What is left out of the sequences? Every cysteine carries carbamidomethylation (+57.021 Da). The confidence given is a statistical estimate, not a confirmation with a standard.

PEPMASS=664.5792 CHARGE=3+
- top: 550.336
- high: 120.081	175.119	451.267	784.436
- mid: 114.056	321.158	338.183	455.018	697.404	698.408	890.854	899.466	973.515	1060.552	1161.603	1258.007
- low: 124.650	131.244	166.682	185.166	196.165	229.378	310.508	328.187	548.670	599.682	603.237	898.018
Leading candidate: ADS(ph)S(ph)EEEGQDSFVLYR 0.90
PTMs: phosphorylation on S3 and phosphorylation on S4 | Chemical formula: C77H116N20O38P2 | Monoisotopic mass: 1990.7235 Da | Mass error: -3.9 ppm | Share of listed intensity explained: 60% | Bonds covered: 7 of 15 | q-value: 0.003 | Protein: Protein farnesyltransferase/geranylgeranyltransferase type-1 subunit alpha (A0A913WSC6) | Location: 2-17 | Taxon: Exaiptasia diaphana | Precursor neutral mass: 1990.716 Da
Marked peaks: 120.081 is imm F; 175.119 is y1; 321.158 is y2-NH3; 338.183 is y2; 451.267 is y3; 550.336 is y4; 697.404 is y5; 784.436 is y6; 899.466 is y7

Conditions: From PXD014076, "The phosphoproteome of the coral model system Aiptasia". Species: Exaiptasia diaphana. Enzyme used for proteolysis: trypsin. Fragments with a clear isotope pattern were recalculated as singly charged ions.